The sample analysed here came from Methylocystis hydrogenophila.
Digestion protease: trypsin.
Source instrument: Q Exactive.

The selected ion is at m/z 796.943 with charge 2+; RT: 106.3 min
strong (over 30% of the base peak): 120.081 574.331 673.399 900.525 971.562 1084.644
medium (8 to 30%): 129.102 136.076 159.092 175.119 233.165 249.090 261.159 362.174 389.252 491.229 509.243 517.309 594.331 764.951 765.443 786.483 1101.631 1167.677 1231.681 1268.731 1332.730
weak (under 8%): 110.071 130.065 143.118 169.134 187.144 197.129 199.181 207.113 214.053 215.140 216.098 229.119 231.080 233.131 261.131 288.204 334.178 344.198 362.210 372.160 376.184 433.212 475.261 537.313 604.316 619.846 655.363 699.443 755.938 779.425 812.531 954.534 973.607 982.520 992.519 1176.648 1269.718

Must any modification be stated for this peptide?
Yep: oxidation on M4.

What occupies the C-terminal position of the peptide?
Arginine, i.e. R.

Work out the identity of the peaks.
| m/z | ion |
|---|---|
| 175.119 | y1 |
| 288.204 | y2 |
| 389.252 | y3 |
| 517.309 | y4 |
| 574.331 | y5 |
| 673.399 | y6 |
| 786.483 | y7 |
| 900.525 | y8 |
| 971.562 | y9 |
| 1084.644 | y10 |
| 1231.681 | y11 |
| 1332.730 | y12 |
| 261.159 | b2 |
| 362.210 | b3 |
| 509.243 | b4 |
| 954.534 | y9-NH3 |
| 1167.677 | y11-CH4SO |
| 1268.731 | y12-CH4SO |
| 344.198 | b3-H2O |
| 491.229 | b4-H2O |
| 604.316 | b5-H2O |
| 233.165 | a2 |
| 187.144 | LT-CO internal |
| 197.129 | LT-H2O internal |
| 215.140 | LT internal |
| 231.080 | TM[+15.9949]-H2O internal |
| 249.090 | TM[+15.9949] internal |
| 362.174 | LTM[+15.9949] internal |
| 433.212 | TM[+15.9949]IA internal |
| 475.261 | LTM[+15.9949]I internal |
| 120.081 | immonium F |

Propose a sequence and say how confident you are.
FLTM[+15.9949]IANLVGQTLR (very strong)

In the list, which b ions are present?
b2, b3 and b4.

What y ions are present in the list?
y1, y2, y3, y4, y5, y6, y7, y8, y9, y10, y11 and y12.

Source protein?
Nif-specific regulatory protein (nifA, A0A9W6LSY4, Methylocystis echinoides), residues 170 to 183 (other genes whose proteins hold it: 1).

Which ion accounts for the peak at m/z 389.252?
m/z 389.252 corresponds to y3, i.e. the last 3 residues (TLR), charge 1+.